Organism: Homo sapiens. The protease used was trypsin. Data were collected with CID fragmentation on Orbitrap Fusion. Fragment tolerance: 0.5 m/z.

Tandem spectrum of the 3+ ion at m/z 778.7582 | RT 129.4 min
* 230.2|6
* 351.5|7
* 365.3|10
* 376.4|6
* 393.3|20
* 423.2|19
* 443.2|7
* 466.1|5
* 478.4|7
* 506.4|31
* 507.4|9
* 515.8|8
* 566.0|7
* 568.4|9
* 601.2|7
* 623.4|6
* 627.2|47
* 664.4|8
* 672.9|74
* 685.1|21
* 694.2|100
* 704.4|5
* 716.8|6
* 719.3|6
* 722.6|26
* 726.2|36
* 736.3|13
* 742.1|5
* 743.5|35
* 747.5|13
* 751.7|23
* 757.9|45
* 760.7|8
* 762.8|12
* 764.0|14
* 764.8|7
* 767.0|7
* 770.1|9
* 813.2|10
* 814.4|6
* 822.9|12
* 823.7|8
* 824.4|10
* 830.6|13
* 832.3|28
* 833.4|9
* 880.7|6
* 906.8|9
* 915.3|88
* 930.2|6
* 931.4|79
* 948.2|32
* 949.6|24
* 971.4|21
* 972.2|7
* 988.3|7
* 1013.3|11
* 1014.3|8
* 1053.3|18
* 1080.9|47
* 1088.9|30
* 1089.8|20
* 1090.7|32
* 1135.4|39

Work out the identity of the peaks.
351.5: y5²⁺
365.3: a1
393.3: b1
478.4: a2
506.4: b2
507.4: b2 isotope
601.2: y10²⁺
685.1: y12-H2O²⁺
694.2: y12²⁺
704.4: b4
751.7: y13²⁺
830.6: y6
915.3: y16²⁺
971.4: y17²⁺
1080.9: b17²⁺

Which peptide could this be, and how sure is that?
(tmt)-YIPTEDVSGLSLEEQLRR
Chance of being right: 98%

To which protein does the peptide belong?
Baculoviral IAP repeat-containing protein 2 (BIRC2, Q13490), residues 547 to 564.